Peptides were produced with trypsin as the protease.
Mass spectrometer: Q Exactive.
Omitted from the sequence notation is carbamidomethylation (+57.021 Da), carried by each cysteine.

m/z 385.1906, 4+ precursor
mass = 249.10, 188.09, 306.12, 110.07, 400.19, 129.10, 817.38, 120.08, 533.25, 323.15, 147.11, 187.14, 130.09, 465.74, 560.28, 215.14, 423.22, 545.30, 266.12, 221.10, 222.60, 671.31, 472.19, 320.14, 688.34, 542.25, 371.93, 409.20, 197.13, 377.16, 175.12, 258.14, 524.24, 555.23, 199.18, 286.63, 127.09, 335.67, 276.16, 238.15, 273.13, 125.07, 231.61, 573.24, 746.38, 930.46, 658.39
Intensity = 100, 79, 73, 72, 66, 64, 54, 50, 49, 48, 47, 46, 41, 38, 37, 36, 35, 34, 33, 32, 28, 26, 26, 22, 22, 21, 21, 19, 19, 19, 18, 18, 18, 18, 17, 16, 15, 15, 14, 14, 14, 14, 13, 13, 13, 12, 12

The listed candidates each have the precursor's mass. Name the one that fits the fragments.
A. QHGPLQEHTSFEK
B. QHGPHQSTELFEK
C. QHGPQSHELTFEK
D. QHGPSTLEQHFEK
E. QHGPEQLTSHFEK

The answer is D.

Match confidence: 99%
Annotated peaks: 110.07 -> imm(H), 120.08 -> imm(F), 129.10 -> y1-H2O, 130.09 -> y1-NH3, 147.11 -> y1, 187.14 -> internal-TL-CO, 197.13 -> internal-TL-H2O, 215.14 -> internal-TL, 249.10 -> b2-NH3, 258.14 -> y2-H2O, 266.12 -> b2, 276.16 -> y2, 306.12 -> b3-NH3, 323.15 -> b3, 335.67 -> y5-H2O++, 400.19 -> y6-H2O++, 409.20 -> y6++, 423.22 -> y3, 465.74 -> y7++, 560.28 -> y4, 671.31 -> y5-NH3, 688.34 -> y5, 817.38 -> y6, 930.46 -> y7